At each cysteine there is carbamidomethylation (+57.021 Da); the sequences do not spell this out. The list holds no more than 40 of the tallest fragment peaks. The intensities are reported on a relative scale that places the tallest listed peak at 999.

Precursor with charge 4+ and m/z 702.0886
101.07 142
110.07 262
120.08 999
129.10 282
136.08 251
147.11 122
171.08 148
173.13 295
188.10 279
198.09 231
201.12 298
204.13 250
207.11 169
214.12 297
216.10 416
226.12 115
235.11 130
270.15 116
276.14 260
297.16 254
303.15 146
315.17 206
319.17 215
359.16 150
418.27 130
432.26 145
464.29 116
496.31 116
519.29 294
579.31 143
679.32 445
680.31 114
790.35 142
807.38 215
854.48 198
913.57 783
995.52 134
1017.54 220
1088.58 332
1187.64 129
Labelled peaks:
- y3, 319.17
- y4, 432.26
- y5, 519.29
- y6, 679.32
- y7, 807.38
- y7-NH3, 790.35
- imm Q, 101.07
- imm F, 120.08
- imm Y, 136.08
Possible peptides:
1. MSFQYPGTAKPQISDISFQCSLGSR: possible
Observed mass: 2804.325 Da

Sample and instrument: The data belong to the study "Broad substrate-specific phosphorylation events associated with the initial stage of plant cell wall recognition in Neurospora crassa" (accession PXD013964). Biological source: Neurospora crassa. Conditions of this sample: strain: FGSC 2489; genotype: wild type; medium: Vogel's salts, pre-grown on 2% sucrose; treatment: D-xylose; dose: 2 mM; time: 2 minute. Proteolysis: trypsin. Data acquired on Q Exactive.